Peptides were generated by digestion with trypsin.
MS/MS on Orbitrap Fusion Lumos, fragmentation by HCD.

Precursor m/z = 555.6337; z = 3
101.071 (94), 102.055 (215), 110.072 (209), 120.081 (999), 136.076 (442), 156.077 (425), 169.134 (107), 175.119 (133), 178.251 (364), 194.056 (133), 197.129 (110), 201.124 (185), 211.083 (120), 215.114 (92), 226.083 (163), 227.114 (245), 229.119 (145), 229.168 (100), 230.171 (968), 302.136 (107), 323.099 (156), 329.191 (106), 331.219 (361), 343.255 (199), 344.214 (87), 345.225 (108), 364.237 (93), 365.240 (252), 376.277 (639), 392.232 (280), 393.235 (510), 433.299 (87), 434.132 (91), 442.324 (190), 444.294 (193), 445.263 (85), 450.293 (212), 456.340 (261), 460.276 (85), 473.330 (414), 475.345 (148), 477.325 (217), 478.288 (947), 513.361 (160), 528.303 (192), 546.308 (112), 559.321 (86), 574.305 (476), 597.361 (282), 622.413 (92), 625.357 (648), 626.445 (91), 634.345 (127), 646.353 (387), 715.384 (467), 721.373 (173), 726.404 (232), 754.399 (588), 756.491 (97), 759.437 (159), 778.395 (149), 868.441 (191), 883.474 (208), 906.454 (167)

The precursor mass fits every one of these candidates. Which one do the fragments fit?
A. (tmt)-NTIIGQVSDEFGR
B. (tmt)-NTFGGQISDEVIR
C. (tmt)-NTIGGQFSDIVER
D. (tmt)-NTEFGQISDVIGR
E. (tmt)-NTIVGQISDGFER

D.

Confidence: 99%
Fragment annotation: {"imm(Q)": 101.071, "imm(E)": 102.055, "imm(F)": 120.081, "y1": 175.119, "y2-NH3": 215.114, "intact tag": 230.171, "internal SDV": 302.136, "b1": 344.214, "y3": 345.225, "y4": 444.294, "b2": 445.263, "a3": 546.308, "y5": 559.321, "b3": 574.305, "y6": 646.353, "b4": 721.373, "y7": 759.437, "b5": 778.395, "b6": 906.454}